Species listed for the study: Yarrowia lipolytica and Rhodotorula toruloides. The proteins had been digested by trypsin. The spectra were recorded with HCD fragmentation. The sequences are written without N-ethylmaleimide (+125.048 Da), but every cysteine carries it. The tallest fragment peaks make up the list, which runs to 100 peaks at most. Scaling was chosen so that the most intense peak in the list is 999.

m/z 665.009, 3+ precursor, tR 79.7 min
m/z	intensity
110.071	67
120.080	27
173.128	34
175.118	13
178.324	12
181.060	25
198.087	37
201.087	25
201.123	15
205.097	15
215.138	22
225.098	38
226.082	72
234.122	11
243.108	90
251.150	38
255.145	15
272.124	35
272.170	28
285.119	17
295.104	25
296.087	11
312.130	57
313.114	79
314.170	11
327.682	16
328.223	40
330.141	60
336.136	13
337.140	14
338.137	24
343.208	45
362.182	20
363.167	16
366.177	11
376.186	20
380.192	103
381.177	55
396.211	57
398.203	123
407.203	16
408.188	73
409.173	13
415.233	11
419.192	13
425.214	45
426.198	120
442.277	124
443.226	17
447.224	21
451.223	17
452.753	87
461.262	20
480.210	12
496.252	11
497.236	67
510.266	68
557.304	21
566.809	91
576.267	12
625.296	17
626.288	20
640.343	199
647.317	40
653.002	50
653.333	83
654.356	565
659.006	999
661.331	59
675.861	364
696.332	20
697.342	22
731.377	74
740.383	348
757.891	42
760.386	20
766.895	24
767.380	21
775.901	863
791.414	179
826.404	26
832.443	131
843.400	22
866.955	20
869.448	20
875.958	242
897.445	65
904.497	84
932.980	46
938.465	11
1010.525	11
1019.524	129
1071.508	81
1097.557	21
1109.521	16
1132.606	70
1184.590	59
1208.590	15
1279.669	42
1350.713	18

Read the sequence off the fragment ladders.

Precursor at m/z 665.009 and 3+, hence neutral mass 1992.005 Da.

y series, read from the C-terminus, starting from water plus a proton (19.018):
y1 175.118: +156.100 = R
y2 272.170: +97.052 = P
y3 343.208: +71.038 = A
y4 442.277: +99.069 = V
y5 557.304: +115.027 = D
y6 654.356: +97.052 = P
y7 791.414: +137.058 = H
y8 904.497: +113.083 = L/I
y9 1019.524: +115.027 = D
y10 1132.606: +113.082 = L/I
y11 1279.669: +147.063 = F
y12 1350.713: +71.044 = A
From the last y ion to the whole peptide (MH+): 642.30 = unidentified residues

From the N-terminus, the b series, with one proton (1.007) as its origin:
b2 243.108: +242.101 = a gap consistent with N + Q
b3 330.141: +87.033 = S
b4 443.226: +113.085 = L/I

From b 443.226, y 1350.713 and the neutral mass: 200.08 = a gap consistent with A + E

Reading, N- to C-terminus: [242.101]SL[200.08]AFLDLHPDVAPR (unresolved stretches are given as masses). L = Leu or Ile.

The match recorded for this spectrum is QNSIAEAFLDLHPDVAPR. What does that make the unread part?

- QN: calculated 242.102, observed 242.101
- AE: calculated 200.080, observed 200.08
The peptide's calculated mass is 1992.006 Da.

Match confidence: very high
Peak assignments: 175.12 [y1], 272.17 [y2], 343.21 [y3], 442.28 [y4], 557.30 [y5], 654.36 [y6], 327.68 [y6^2], 791.41 [y7], 396.21 [y7^2], 904.50 [y8], 452.75 [y8^2], 1019.52 [y9], 510.27 [y9^2], 1132.61 [y10], 566.81 [y10^2], 1279.67 [y11], 640.34 [y11^2], 1350.71 [y12], 675.86 [y12^2], 740.38 [y13^2], 775.90 [y14^2], 832.44 [y15^2], 875.96 [y16^2], 932.98 [y17^2], 243.11 [b2], 330.14 [b3], 443.23 [b4], 255.15 [y2-NH3], 731.38 [y13-H2O^2], 766.90 [y14-H2O^2], 866.96 [y16-H2O^2], 225.10 [b2-H2O], 226.08 [b2-NH3], 312.13 [b3-H2O], 313.11 [b3-NH3], 425.21 [b4-H2O], 426.20 [b4-NH3], 496.25 [b5-H2O], 497.24 [b5-NH3], 625.30 [b6-H2O], 696.33 [b7-H2O], 843.40 [b8-H2O], 1071.51 [b10-H2O], 1184.59 [b11-H2O], 661.33 [b12-H2O^2], 415.23 [a4], 659.01 [precursor-H2O^3], 173.13 [int SI-CO], 201.09 [int AE], 201.12 [int SI], 251.15 [int LH], 272.12 [int AEA], 314.17 [int IAE], 366.18 [int DLH], 376.19 [int FLD], 419.19 [int AEAF], 447.22 [int AFLD], 110.07 [immonium H], 120.08 [immonium F]